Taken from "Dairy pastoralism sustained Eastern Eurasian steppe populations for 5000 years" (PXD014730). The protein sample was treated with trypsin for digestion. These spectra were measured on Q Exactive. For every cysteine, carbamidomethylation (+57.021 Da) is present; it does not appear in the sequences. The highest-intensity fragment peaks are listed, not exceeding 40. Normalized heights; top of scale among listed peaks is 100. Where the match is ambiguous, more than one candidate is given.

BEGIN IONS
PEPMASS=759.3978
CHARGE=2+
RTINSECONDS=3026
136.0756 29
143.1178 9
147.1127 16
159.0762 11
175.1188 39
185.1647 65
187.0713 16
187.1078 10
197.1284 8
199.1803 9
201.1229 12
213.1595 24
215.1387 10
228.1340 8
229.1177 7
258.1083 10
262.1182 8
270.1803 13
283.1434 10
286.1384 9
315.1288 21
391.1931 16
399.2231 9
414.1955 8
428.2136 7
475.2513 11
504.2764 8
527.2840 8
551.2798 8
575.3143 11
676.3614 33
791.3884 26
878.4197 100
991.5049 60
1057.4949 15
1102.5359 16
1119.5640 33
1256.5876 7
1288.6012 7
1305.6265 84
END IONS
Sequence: IVGEQLSDTALSER
Match confidence: near certain, 99%
Mods: none
Molecular formula: C63H108N18O25
Theoretical neutral mass: 1516.7733 Da
Intensity explained: 81%
Backbone bonds with an ion: 11 of 13
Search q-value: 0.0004
Measured neutral mass: 1516.781 Da
Residues whose order the peaks leave open: I1-V2, S12-E13
Fragment assignments: 878.4197 = y8 | 1305.6265 = y12 | 185.1647 = a2 | 991.5049 = y9 | 175.1188 = y1 | 676.3614 = y6 | 1119.5640 = y10 | 791.3884 = y7 | 213.1595 = b2 | 315.1288 = internal GEQ | 187.0713 = internal GE | 391.1931 = y3 | 1102.5359 = y10-NH3 | 270.1803 = b3 | 201.1229 = internal LS | 575.3143 = y5 | 159.0762 = internal GE-CO | 258.1083 = internal EQ | 286.1384 = internal VGE | 399.2231 = b4 | 551.2798 = y10-H2O^2 | 527.2840 = b5 | 414.1955 = internal VGEQ | 504.2764 = y4 | 428.2136 = internal GEQL | 1288.6012 = y12-NH3